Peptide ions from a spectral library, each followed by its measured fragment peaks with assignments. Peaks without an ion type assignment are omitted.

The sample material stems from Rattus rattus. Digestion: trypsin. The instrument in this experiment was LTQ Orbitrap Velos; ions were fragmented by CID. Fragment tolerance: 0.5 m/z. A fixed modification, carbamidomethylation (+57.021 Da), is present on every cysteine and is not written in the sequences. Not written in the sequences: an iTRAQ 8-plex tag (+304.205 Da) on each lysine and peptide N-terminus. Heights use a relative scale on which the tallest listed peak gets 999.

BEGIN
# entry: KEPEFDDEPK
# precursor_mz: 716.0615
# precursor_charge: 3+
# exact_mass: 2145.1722
- 369.3 | 164 = b1++,
- 433.8 | 606 = b2++,
- 451.4 | 327 = y1,
- 548.4 | 859 = y2,
- 549.4 | 234 = y2 M+1,
- 620.3 | 168 = b5++,
- 677.8 | 721 = b6++,
- 735.6 | 999 = b7++,
- 792.5 | 277 = y4,
- 793.6 | 89 = y4 M+1,
- 800.1 | 809 = b8++,
- 866.6 | 356 = b2,
- 867.7 | 119 = b2 M+1,
- 907.5 | 93 = y5,
- 1054.5 | 119 = y6,
- 1280.6 | 227 = y8,
- 1281.7 | 133 = y8 M+1,
- 1469.9 | 87 = b7
END
Certainty: firm, 99%

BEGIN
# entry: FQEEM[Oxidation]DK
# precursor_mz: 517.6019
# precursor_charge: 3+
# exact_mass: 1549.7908
- 355.4 | 82 = b3++,
- 357.4 | 442 = y3++,
- 419.9 | 133 = b4++,
- 422.0 | 161 = y4++,
- 451.4 | 719 = y1,
- 452.4 | 858 = b1,
- 453.4 | 117 = b1 M+1,
- 477.4 | 175 = y5-H2O++,
- 486.2 | 92 = y5++,
- 541.4 | 187 = y6-H2O++,
- 550.5 | 230 = y6++,
- 566.4 | 999 = y2,
- 567.4 | 191 = y2 M+1,
- 580.4 | 703 = b2,
- 581.4 | 150 = b2 M+1,
- 709.5 | 412 = b3,
- 710.5 | 116 = b3 M+1,
- 713.4 | 495 = y3,
- 714.4 | 126 = y3 M+1,
- 838.5 | 322 = b4,
- 839.6 | 98 = b4 M+1,
- 842.5 | 71 = y4
END
Certainty: firm, 99%

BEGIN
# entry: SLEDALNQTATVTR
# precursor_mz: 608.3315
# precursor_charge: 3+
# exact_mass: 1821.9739
- 276.3 | 235 = y2,
- 375.4 | 224 = y3,
- 476.3 | 606 = y4,
- 505.4 | 131 = b2,
- 547.3 | 614 = y5,
- 630.2 | 688 = b9-H2O++,
- 634.4 | 122 = b3,
- 638.9 | 555 = b9++,
- 648.4 | 570 = y6,
- 659.9 | 454 = y12++,
- 665.4 | 498 = b10-H2O++,
- 674.4 | 123 = b10++,
- 716.1 | 316 = b11-H2O++ or y13++,
- 725.0 | 140 = b11++,
- 749.5 | 384 = b4,
- 765.5 | 395 = b12-H2O++,
- 774.6 | 117 = b12++,
- 776.5 | 280 = y7,
- 816.0 | 87 = b13-H2O++,
- 820.5 | 999 = b5,
- 825.0 | 213 = b13++,
- 890.5 | 285 = y8,
- 933.5 | 672 = b6,
- 1047.7 | 124 = b7
END
Certainty: firm, 99%

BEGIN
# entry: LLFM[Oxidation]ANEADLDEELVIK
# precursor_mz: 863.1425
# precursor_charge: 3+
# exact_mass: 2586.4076
- 418.4 | 128 = b1,
- 451.5 | 516 = y1,
- 452.5 | 59 = y1 M+1,
- 531.4 | 116 = b2,
- 564.5 | 999 = y2,
- 565.5 | 194 = y2 M+1,
- 663.6 | 627 = y3,
- 664.6 | 149 = y3 M+1,
- 678.6 | 72 = b3,
- 720.1 | 103 = b10++,
- 776.7 | 213 = y4,
- 825.7 | 48 = b4,
- 896.7 | 83 = b5,
- 906.8 | 939 = b13++,
- 963.4 | 847 = b14++,
- 1010.7 | 52 = b6,
- 1011.8 | 38 = b6 M+1,
- 1012.9 | 802 = b15++,
- 1034.8 | 39 = y6,
- 1035.9 | 26 = y6 M+1,
- 1069.4 | 220 = b16++,
- 1139.7 | 85 = b7,
- 1140.7 | 44 = b7 M+1,
- 1149.7 | 49 = y7,
- 1210.7 | 133 = b8,
- 1211.8 | 62 = b8 M+1,
- 1325.7 | 120 = b9,
- 1326.7 | 58 = b9 M+1,
- 1438.8 | 211 = b10,
- 1439.8 | 138 = b10 M+1,
- 1553.8 | 88 = b11,
- 1554.8 | 61 = b11 M+1
END
Certainty: firm, 99%

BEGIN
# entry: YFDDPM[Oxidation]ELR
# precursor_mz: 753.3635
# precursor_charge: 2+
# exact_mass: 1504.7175
- 288.3 | 84 = y2,
- 440.4 | 37 = a1,
- 468.3 | 147 = b1,
- 469.3 | 23 = b1 M+1,
- 597.4 | 693 = b2-H2O,
- 598.4 | 151 = b2-H2O M+1,
- 615.4 | 52 = b2,
- 616.4 | 13 = b2 M+1,
- 643.4 | 45 = y5-H2O,
- 661.4 | 750 = y5,
- 662.4 | 208 = y5 M+1,
- 712.4 | 75 = b3-H2O,
- 713.4 | 19 = b3-H2O M+1,
- 730.5 | 128 = b3,
- 731.5 | 14 = b3 M+1,
- 776.4 | 94 = y6,
- 777.5 | 40 = y6 M+1,
- 827.5 | 23 = b4-H2O,
- 845.5 | 999 = b4,
- 846.4 | 370 = b4 M+1,
- 891.5 | 26 = y7,
- 1038.5 | 70 = y8,
- 1039.5 | 35 = y8 M+1,
- 1218.5 | 27 = b7
END
Certainty: firm, 99%

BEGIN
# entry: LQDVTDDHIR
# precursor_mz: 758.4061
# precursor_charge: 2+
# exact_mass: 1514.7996
- 390.4 | 98 = a1,
- 418.4 | 360 = b1,
- 419.4 | 48 = b1 M+1,
- 425.3 | 999 = y3,
- 426.3 | 199 = y3 M+1,
- 522.2 | 96 = y4-H2O,
- 540.3 | 758 = y4,
- 541.3 | 190 = y4 M+1,
- 546.3 | 188 = b2,
- 547.4 | 37 = b2 M+1,
- 655.4 | 79 = y5,
- 661.4 | 812 = b3,
- 662.4 | 169 = b3 M+1,
- 760.5 | 75 = b4,
- 761.6 | 38 = b4 M+1,
- 837.5 | 91 = y7-H2O,
- 838.6 | 54 = y7-H2O M+1,
- 855.5 | 643 = y7,
- 856.5 | 221 = y7 M+1,
- 861.6 | 65 = b5,
- 862.6 | 45 = b5 M+1,
- 952.5 | 58 = y8-H2O,
- 970.5 | 264 = y8,
- 971.5 | 105 = y8 M+1,
- 976.6 | 685 = b6,
- 977.6 | 232 = b6 M+1,
- 1063.6 | 45 = a7,
- 1080.5 | 123 = y9-H2O,
- 1081.5 | 248 = y9-NH3,
- 1082.5 | 93 = y9-NH3 M+1,
- 1091.6 | 747 = b7,
- 1092.6 | 303 = b7 M+1,
- 1098.5 | 358 = y9,
- 1099.5 | 174 = y9 M+1,
- 1211.6 | 685 = b8-NH3,
- 1212.6 | 379 = b8-NH3 M+1,
- 1228.6 | 72 = b8,
- 1341.7 | 66 = b9,
- 1342.7 | 39 = b9 M+1
END
Certainty: firm, 99%